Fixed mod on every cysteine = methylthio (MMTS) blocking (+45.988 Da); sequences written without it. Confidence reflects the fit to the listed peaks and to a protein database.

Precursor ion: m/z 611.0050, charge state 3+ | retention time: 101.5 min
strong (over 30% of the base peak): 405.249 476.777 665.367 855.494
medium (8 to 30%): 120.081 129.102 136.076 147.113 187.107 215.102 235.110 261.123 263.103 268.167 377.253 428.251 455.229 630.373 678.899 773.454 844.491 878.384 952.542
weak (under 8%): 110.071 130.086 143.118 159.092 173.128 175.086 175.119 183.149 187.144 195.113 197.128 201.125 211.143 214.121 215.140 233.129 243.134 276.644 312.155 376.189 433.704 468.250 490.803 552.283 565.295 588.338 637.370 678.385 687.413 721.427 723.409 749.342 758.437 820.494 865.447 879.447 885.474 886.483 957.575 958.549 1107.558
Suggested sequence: DVPYPPPLPPAVEAIQK (0.99)
Formula: C87H135N19O24 | Matched intensity: 64%
Peaks accounted for:
- y1 +K, 147.113
- y5, 588.338
- y6 +V, 687.413
- y7 +A, 758.437
- y8 +P, 855.494
- y8++, 428.251
- y9 +P, 952.542
- y9++, 476.777
- y12++ +PPL, 630.373
- y13++ +P, 678.899
- b2 +DV, 215.102
- b3 +P, 312.155
- y1-H2O, 129.102
- y1-NH3, 130.086
- a2, 187.107
- internal PL-CO, 183.149
- internal PP, 195.113
- internal VP, 197.128
- internal PL, 211.143
- internal PY-CO, 233.129
- internal PY, 261.123
- internal PAV, 268.167
- internal PPPL, 405.249
- internal PYPP, 455.229
- internal PYPPP, 552.283
- internal PPAVEA, 565.295
- internal PYPPPL, 665.367
- Imm-Y, 136.076

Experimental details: Origin (species): Rattus norvegicus. Recorded for this sample: strain: BXH6 recombinant inbred; material: liver; genotype: Tuft1 nonsense mutant. The digesting enzyme was trypsin. Which instrument and fragmentation? Orbitrap Exploris 480 and HCD.